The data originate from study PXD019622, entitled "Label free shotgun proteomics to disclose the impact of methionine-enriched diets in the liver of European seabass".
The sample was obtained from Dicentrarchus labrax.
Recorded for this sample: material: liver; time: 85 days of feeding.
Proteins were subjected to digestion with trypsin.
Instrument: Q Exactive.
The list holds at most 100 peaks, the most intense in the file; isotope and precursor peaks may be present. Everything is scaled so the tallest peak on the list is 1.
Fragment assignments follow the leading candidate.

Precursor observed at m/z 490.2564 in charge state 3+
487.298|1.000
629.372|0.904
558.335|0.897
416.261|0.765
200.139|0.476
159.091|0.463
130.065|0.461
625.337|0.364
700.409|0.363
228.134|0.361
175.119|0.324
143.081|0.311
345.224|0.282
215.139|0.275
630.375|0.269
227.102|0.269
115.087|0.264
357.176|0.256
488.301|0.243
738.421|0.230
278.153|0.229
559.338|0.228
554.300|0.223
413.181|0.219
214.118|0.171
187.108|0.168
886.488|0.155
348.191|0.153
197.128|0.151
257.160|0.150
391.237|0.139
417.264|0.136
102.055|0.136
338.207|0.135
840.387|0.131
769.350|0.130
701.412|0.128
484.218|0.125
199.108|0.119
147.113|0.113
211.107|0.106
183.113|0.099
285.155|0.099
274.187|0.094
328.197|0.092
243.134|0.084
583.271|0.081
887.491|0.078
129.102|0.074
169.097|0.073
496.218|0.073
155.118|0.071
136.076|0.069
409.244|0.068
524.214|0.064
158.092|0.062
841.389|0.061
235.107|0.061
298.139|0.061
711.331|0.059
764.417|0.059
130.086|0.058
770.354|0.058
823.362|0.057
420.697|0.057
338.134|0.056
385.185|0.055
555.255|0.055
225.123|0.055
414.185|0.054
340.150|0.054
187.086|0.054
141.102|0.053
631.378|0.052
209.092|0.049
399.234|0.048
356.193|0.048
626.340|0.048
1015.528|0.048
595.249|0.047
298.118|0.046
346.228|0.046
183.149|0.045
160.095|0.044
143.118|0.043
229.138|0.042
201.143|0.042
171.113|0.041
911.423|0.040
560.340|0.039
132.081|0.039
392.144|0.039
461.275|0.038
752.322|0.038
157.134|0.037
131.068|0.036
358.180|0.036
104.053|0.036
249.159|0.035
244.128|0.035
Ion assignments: 175.119 y1, 274.187 y2, 345.224 y3, 416.261 y4, 487.298 y5, 558.335 y6, 629.372 y7, 700.409 y8, 886.488 y9, 1015.528 y10, 228.134 b2, 357.176 b3, 583.271 b5, 769.350 b6, 840.387 b7, 911.423 b8, 158.092 y1-NH3, 257.160 y2-NH3, 328.197 y3-NH3, 399.234 y4-NH3, 211.107 b2-NH3, 340.150 b3-NH3, 752.322 b6-NH3, 823.362 b7-NH3, 200.139 a2, 115.087 internal AA-CO, 143.081 internal AA, 143.118 internal AV-CO, 171.113 internal AV, 199.108 internal EP-CO, 209.092 internal EP-H2O, 214.118 internal AAA, 227.102 internal EP, 285.155 internal AAAA, 413.181 internal PEW, 484.218 internal PEWA, 555.255 internal PEWAA, 102.055 Imm-E, 159.091 Imm-W, 160.095 Imm-W+i, 201.143 a2+i, 229.138 b2+i, 346.228 y3+i, 358.180 b3+i, 414.185 internal PEW+i, 417.264 y4+i, 488.301 y5+i, 559.338 y6+i, 560.340 y6+2i, 630.375 y7+i, 631.378 y7+2i, 701.412 y8+i, 770.354 b6+i, 841.389 b7+i, 887.491 y9+i
Peptide matches:
1. NLEPEWAAAAAAVR, 0.99
Calculated monoisotopic mass: 1467.7470 Da
Mass error: +0.2 ppm
Matched intensity: 71%
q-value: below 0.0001
Protein: Protein disulfide-isomerase A6 (pdia6, A0A8P4GEN7)
Location: 204-217
Organism: Dicentrarchus labrax
Neutral mass: 1467.747 Da
Order not fixed by the main ion series: N1-L2
Probably mixed in: ELLAYIMK [z=2] - 147.113 y1, 243.134 b2, 278.153 y2, 391.237 y3, 554.300 y4, 625.337 y5, 738.421 y6